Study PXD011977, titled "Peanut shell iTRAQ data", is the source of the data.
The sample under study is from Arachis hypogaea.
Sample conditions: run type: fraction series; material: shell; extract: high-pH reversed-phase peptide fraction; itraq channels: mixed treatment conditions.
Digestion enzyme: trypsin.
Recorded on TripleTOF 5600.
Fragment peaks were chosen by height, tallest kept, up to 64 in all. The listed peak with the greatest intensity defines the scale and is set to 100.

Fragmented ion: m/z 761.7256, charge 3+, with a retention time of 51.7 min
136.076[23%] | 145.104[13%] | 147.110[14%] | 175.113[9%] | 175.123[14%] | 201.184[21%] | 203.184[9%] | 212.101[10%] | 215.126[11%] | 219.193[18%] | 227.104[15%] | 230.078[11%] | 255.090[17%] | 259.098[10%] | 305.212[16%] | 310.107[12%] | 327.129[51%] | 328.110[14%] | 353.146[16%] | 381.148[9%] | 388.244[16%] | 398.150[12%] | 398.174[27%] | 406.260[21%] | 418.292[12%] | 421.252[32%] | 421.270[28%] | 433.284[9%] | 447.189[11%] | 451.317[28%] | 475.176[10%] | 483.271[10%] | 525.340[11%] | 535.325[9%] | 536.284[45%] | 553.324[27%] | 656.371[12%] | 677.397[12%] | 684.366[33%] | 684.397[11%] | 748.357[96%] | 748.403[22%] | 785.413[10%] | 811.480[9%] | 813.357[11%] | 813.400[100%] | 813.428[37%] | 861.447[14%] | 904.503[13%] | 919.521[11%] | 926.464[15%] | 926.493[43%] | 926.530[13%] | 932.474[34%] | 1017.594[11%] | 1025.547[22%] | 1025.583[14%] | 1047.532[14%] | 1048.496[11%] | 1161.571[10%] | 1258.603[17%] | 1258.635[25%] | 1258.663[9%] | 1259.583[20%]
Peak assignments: 421.252 is y3, 536.284 is y4, 748.357 is y6, 861.447 is y7, 932.474 is y8, 1161.571 is y10, 1258.603 is y11, 406.260 is b1, 553.324 is b2, 684.366 is b3, 813.400 is b4, 926.493 is b5, 1025.547 is b6, 535.325 is b2-H2O, 525.340 is a2, 656.371 is a3, 785.413 is a4, 212.101 is internal PN, 230.078 is internal ND, 327.129 is internal PND, 328.110 is internal PDD, 305.212 is intact tag
Top candidate: (itraq8)-TFMELVPNDALPDDFVR 99%
Elemental formula: C96[13C]7H159N24[15N]O31S
Precursor mass error: -0.4 ppm
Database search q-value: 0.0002